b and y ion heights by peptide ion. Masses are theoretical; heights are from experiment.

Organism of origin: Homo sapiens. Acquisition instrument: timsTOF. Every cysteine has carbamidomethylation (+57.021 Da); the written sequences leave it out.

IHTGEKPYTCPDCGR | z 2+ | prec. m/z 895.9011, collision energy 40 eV
865.329:999[y7] 538.262:874[b5]
392.171:819[y3] 666.357:666[b6]
926.473:333[b8] 1253.540:319[y10]
1125.445:166[y9]

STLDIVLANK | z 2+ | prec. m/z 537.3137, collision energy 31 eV
885.540:999[y8] 445.277:885[y4]
417.198:875[b4] 544.345:844[y5]
772.456:824[y7] 657.429:430[y6]
530.282:246[b5] 261.156:229[y2]
332.193:205[y3] 986.588:141[y9]

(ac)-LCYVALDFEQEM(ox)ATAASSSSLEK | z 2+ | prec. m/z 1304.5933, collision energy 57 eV
808.405:999[y8] 389.239:566[y3]
980.490:560[y10] 650.336:484[y6]
1051.527:452[y11] 737.368:407[y7]
563.304:344[y5] 879.442:242[y9]
1410.625:57[b11]

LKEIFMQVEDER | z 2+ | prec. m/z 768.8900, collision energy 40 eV
775.358:999[y6] 242.186:915[b2]
1118.591:822[b9] 548.231:707[y4]
304.162:676[y2] 647.299:645[y5]
484.313:630[b4] 1053.467:599[y8]
906.399:561[y7] 762.422:515[b6]
419.188:423[y3] 371.229:392[b3]
890.480:323[b7] 989.549:254[b8]
631.381:246[b5] 1166.551:177[y9]
1233.618:177[b10] 1295.594:169[y10]

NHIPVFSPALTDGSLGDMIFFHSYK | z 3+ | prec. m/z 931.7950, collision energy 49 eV
252.109:999[b2] 365.193:655[b3]
482.256:650[b9^2] 446.737:557[b8^2]
589.322:513[b11^2] 795.415:475[b7]
462.246:470[b4] 828.404:371[y6]
398.211:317[b7^2] 622.792:317[y10^2]
1187.555:306[y9] 534.267:300[y4]
397.208:262[y3] 708.383:262[b6]
999.985:262[y18^2] 646.835:251[b12^2]
1072.528:235[y8] 1349.685:229[b13]
963.505:71[b9] 681.336:55[y5]
1244.577:49[y10]

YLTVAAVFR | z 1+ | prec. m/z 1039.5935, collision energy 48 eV
277.155:999[b2] 718.413:913[b7]
763.446:913[y7] 477.271:771[b4]
563.330:609[y5] 548.308:514[b5]
619.345:409[b6] 662.398:361[y6]

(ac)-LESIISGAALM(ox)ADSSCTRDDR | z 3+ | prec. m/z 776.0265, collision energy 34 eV
372.177:999[b3] 884.472:987[b9]
864.867:975[y16^2] 598.345:743[b5]
977.951:695[y18^2] 921.409:682[y17^2]

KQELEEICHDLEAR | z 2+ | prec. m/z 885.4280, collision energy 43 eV
488.283:999[y4] 870.457:925[b7]
740.369:900[y6] 375.199:888[y3]
900.399:876[y7] 1013.483:666[y8]
603.310:493[y5] 1142.526:493[y9]
1384.653:358[y11] 386.203:321[b3]
257.161:308[b2]